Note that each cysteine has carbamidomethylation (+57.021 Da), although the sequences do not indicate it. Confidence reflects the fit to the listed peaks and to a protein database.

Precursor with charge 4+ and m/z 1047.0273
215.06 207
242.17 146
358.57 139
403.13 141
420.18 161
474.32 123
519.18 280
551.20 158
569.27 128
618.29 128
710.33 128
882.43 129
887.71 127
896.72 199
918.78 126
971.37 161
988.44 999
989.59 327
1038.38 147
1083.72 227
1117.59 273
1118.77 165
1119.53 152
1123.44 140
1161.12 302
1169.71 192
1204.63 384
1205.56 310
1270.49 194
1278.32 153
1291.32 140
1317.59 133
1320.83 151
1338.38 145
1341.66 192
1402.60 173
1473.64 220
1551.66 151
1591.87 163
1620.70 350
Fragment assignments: 988.44 (y9), 1204.63 (y11), 989.59 (y9 M+1), 1205.56 (y11 M+1), 519.18 (y4), 1117.59 (y10), 1083.72 (b20(2+)), 896.72 (b16(2+)), 1169.71 (b22(2+)), 1118.77 (y10 M+1), 1591.87 (b14), 420.18 (y3), 403.13 (y3-NH3), 1317.59 (y12), 618.29 (y5)
Best hit: APQPVFREPLQSLQAEEGSTATLQCELSEPTATVVWSK (fairly confident)
PTMs: only the fixed ones
Theoretical neutral mass: 4184.0736 Da
Error: +1.6 ppm
Cleavages seen: 11 of 37
Neutral mass: 4184.080 Da
Order not shown by the fragments: A1-Q14, A15-E16, E17-T20, A21-T22, L23-E26, P30-T33, W36-K38

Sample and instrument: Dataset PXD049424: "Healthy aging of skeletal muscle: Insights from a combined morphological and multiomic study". Taxonomy: Homo sapiens. Sample conditions: material: skeletal muscle biopsy; clinical group: healthy (no neuromuscular disorder); extract: whole tissue protein lysate, tryptic digest. Cleavage enzyme: trypsin. Data were collected with HCD fragmentation on Orbitrap Fusion Lumos. The fragment scans are low resolution (about ±0.5 m/z).